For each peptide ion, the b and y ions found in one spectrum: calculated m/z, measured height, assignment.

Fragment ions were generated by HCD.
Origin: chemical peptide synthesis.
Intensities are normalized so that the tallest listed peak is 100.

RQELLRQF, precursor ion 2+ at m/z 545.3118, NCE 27
(166.086, 58.0) (y1),(285.167, 7.0) (b2),(294.145, 14.0) (y2),(320.692, 8.0) (b5 2+),(398.743, 100.0) (b6 2+)
(414.210, 47.0) (b3),(462.772, 40.0) (b7 2+),(527.294, 41.0) (b4),(640.378, 48.0) (b5),(676.414, 46.0) (y5)
(805.457, 20.0) (y6),(933.515, 62.0) (y7)

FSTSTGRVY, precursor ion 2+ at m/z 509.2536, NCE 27
(182.081, 7.0) (y1),(235.108, 33.0) (b2),(281.150, 2.0) (y2),(298.164, 1.0) (y5 2+),(336.155, 1.0) (b3)
(341.680, 2.0) (y6 2+),(392.203, 4.0) (y7 2+),(437.251, 2.0) (y3),(494.272, 26.0) (y4),(595.320, 42.0) (y5)
(682.352, 69.0) (y6),(737.358, 3.0) (b7),(783.400, 100.0) (y7),(836.426, 4.0) (b8),(870.432, 50.0) (y8)

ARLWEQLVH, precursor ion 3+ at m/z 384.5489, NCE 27
(156.077, 100.0) (y1),(184.618, 2.0) (y3 2+),(228.146, 24.0) (b2),(248.648, 2.0) (y4 2+),(255.145, 33.0) (y2)
(264.158, 15.0) (b4 2+),(328.679, 7.0) (b5 2+),(341.230, 31.0) (b3),(368.229, 26.0) (y3),(496.288, 17.0) (y4)
(527.309, 84.0) (b4),(625.330, 11.0) (y5),(656.352, 33.0) (b5),(784.410, 6.0) (b6)